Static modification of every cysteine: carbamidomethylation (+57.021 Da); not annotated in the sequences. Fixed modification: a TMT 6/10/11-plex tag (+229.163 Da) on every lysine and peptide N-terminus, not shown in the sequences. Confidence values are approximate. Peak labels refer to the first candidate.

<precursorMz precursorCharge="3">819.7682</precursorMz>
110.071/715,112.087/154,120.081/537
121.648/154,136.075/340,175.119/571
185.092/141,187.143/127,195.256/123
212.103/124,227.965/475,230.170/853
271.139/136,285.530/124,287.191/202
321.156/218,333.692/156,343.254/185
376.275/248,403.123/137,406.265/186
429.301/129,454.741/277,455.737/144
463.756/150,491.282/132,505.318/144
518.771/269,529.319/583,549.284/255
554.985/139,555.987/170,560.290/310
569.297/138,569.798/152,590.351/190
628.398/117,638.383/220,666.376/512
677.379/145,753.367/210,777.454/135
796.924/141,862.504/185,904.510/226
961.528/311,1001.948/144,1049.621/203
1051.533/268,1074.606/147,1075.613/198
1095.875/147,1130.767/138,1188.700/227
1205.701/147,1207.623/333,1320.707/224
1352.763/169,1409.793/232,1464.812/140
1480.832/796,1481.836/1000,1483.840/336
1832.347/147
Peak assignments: 110.071 -> Imm-H | 112.087 -> Imm-R-NH3 | 120.081 -> Imm-F | 175.119 -> y1 | 230.170 -> whole tag | 271.139 -> GVN internal | 333.692 -> b4 2+ | 343.254 -> b1 | 454.741 -> b6 2+ | 518.771 -> b7 2+ | 529.319 -> b3 | 560.290 -> b8-H2O 2+ | 569.297 -> b8 2+ | 569.798 -> b8 2+ 13C | 638.383 -> a4 | 666.376 -> b4 | 753.367 -> y6 | 1051.533 -> y9 | 1207.623 -> y11 | 1320.707 -> y12
Candidates, best first:
1. LADHQNQTIGVNALMNVFSR (confidence 99%)
Mods: only the fixed ones
Chemical formula: C103[13C]4H174N31[15N]O32S
Theoretical neutral mass: 2456.2797 Da
Mass error: +1.2 ppm
Protein: Aluminum tubes, isoform G (alt, Q960Y8)
Location: 293-312
Measured neutral mass: 2456.283 Da
Order not shown by the fragments: A2-D3, Q5-N6, G10-V11, N12-L14, M15-S19

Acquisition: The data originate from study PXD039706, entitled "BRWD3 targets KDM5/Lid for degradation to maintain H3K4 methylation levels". organism=Drosophila melanogaster. The sample: material: embryos; time: 18-24 h after egg laying; extract: anti-HA immunoprecipitation; mixed conditions: BRWD3-HA IP and Oregon-R control IP, 3 replicates each. The digesting enzyme was trypsin. Instrument = Orbitrap Fusion; fragmentation = HCD.